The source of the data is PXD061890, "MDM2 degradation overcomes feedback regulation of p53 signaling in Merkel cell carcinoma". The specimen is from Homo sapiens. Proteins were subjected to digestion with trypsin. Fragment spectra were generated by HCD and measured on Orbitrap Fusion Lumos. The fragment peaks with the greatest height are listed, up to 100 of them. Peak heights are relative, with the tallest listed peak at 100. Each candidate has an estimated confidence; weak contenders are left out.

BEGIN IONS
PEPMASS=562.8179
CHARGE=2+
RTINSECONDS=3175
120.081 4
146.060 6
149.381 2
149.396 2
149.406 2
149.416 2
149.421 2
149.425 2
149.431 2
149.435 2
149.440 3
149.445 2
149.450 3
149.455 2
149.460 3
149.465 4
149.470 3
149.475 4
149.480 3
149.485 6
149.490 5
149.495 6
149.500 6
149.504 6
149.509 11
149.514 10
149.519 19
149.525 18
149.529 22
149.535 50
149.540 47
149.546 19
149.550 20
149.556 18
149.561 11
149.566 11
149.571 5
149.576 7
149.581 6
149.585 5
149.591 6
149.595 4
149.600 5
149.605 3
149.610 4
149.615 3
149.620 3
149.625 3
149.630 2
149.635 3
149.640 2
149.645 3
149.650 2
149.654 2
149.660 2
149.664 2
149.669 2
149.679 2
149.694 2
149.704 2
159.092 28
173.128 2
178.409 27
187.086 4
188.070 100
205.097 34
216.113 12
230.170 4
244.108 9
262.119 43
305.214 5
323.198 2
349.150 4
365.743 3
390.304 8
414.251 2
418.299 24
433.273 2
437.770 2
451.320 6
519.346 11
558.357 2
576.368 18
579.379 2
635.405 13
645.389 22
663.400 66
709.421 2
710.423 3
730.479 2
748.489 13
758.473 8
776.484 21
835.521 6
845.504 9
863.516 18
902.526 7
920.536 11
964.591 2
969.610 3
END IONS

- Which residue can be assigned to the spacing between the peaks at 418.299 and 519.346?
  That is a gap of 101.047, so it matches threonine (T) (residue mass 101.048).

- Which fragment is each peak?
  205.097 y1
262.119 y2
349.150 y3
418.299 b1
519.346 b2
576.368 b3
663.400 b4
776.484 b5
863.516 b6
920.536 b7
187.086 y1-H2O
244.108 y2-H2O
558.357 b3-H2O
645.389 b4-H2O
758.473 b5-H2O
845.504 b6-H2O
902.526 b7-H2O
390.304 a1
635.405 a4
748.489 a5
835.521 a6
159.092 imm. W
305.214 intact tag

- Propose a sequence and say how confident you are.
  (tmtpro)-LTGSLSGW - 99%